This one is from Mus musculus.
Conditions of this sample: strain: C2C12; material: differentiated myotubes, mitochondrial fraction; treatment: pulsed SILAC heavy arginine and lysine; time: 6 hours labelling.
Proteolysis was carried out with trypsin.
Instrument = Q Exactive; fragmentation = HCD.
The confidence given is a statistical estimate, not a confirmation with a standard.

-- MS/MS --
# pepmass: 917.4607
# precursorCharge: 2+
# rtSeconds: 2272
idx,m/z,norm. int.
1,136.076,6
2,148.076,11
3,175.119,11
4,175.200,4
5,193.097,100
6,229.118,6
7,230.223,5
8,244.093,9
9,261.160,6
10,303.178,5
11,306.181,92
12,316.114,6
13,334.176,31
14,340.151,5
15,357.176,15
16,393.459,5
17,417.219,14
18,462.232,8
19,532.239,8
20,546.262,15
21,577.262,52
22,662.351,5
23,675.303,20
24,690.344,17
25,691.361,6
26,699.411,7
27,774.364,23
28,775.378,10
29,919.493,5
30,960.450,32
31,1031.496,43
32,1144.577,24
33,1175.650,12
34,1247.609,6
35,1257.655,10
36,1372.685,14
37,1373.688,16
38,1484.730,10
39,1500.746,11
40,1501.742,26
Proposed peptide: [Carbamidomethyl]-YLQDLLAWVEENQR, probability 0.75
Precursor neutral mass: 1832.907 Da
Fragment annotation: 175.12 (y1); 303.18 (y2); 417.22 (y3); 546.26 (y4); 675.30 (y5); 774.36 (y6); 960.45 (y7); 1031.50 (y8); 1144.58 (y9); 1257.66 (y10); 1372.69 (y11); 1500.75 (y12); 334.18 (b2); 462.23 (b3); 577.26 (b4); 690.34 (b5); 193.10 (a1); 306.18 (a2); 662.35 (a5); 229.12 (int DL); 244.09 (int QD); 357.18 (int LQD); 136.08 (immonium Y); 1373.69 (y11 isotope)